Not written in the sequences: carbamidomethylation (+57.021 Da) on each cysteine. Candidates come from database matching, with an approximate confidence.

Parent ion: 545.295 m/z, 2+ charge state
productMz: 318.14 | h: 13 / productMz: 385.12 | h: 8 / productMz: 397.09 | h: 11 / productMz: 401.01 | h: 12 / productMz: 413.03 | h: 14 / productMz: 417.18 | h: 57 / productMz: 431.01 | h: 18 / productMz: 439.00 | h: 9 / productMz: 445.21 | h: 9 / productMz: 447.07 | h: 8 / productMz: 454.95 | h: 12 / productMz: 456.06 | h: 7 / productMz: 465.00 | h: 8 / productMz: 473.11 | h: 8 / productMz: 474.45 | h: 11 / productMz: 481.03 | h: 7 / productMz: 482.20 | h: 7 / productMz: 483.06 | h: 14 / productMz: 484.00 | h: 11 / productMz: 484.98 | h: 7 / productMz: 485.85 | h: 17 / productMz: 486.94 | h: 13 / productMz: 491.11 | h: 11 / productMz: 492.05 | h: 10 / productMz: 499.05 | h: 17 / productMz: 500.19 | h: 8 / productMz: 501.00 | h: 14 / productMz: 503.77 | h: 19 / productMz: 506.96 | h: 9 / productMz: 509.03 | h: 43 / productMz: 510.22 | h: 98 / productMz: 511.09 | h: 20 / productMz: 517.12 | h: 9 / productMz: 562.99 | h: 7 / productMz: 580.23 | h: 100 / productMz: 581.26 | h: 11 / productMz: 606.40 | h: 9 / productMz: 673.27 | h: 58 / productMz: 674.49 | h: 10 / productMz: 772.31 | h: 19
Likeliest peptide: DIPALYVGLE [90%]
Mods: none
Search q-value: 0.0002
Source protein: Queuine tRNA-ribosyltransferase accessory subunit 2 (qtr2, O14096)
Precursor neutral mass: 1088.575 Da
Order not shown by the fragments: D1-A4, G8-E10
Fragment matches: y3 at 318.14 | y4 at 417.18 | y5 at 580.23 | b4 at 397.09 | b5 at 510.22 | b6 at 673.27 | b7 at 772.31 | a5 at 482.20 | b5 iso1 at 511.09 | y5 iso1 at 581.26

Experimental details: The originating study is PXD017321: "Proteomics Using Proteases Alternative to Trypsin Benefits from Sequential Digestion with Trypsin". Sampled organism(s): Schizosaccharomyces pombe OY26. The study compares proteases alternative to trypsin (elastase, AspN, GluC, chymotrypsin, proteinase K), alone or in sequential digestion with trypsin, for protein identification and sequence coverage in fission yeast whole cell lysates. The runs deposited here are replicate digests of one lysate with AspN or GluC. The protease used was Asp-N. Recorded with CID fragmentation (instrument: LTQ Orbitrap Elite). The fragment scans are low resolution (about ±0.5 m/z).